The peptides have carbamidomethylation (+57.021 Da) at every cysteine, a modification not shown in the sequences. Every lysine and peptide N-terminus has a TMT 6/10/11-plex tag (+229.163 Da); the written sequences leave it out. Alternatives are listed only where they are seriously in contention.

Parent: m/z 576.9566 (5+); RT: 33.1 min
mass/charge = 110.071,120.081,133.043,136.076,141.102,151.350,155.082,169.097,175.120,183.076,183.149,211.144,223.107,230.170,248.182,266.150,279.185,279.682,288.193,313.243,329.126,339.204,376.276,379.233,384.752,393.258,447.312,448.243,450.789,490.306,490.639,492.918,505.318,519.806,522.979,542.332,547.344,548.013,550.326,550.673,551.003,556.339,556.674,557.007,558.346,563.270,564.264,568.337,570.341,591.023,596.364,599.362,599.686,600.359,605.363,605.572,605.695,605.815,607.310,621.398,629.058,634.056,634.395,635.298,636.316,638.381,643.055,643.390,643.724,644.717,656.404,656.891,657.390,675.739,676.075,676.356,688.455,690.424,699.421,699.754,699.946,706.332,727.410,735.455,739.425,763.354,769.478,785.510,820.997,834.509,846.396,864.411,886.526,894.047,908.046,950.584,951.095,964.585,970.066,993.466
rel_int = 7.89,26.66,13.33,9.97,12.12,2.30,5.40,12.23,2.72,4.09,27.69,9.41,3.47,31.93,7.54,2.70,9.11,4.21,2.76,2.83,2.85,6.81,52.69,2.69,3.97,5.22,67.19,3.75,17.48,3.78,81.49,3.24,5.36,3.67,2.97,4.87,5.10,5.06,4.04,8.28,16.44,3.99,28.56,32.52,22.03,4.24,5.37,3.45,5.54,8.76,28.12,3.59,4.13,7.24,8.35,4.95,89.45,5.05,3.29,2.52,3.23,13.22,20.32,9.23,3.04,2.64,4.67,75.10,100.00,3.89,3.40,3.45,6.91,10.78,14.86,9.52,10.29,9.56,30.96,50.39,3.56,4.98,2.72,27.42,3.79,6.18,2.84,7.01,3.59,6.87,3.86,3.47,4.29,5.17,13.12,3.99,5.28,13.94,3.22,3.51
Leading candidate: ANAGKPKDPTFIPAPIQAK
Probability: 99%
Formula: C122[13C]16H226N28[15N]4O33
Calculated mass: 2879.7408 Da
Explained intensity: 70%
Protein: Angiotensinogen (AGT, P01019)
Taxon: Homo sapiens
Fragment annotation:
  643.724 b12^3+ isotope
  605.695 b11^3+
  490.639 b8^3+
  643.390 b12^3+
  447.312 y2
  376.276 y1
  699.754 b14^3+ isotope
  557.007 b10^3+ isotope
  230.170 tag ion
  699.421 b14^3+
  556.674 b10^3+
  183.149 int(IP-CO)
  735.455 b8^2+
  120.081 immonium F
  558.346 y3-NH3
  450.789 b5^2+
  676.075 b13^3+ isotope
  964.585 b12^2+
  908.046 b11^2+
  169.097 int(PA)
  141.102 int(PA-CO)
  675.739 b13^3+
  688.455 y4
  211.144 int(IP)
  785.510 y5
  834.509 b10^2+
  339.204 int(PIQ)
  570.341 int(PKD)
  393.258 y5^2+
  490.306 b6-H2O^2+
  288.193 y3^2+
  266.150 int(PAP)
  379.233 int(IPAP)

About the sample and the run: Species: Homo sapiens. The sample: material: vitreous humor. The digest was prepared with trypsin. Fragment spectra were generated by HCD and measured on Orbitrap Exploris 480.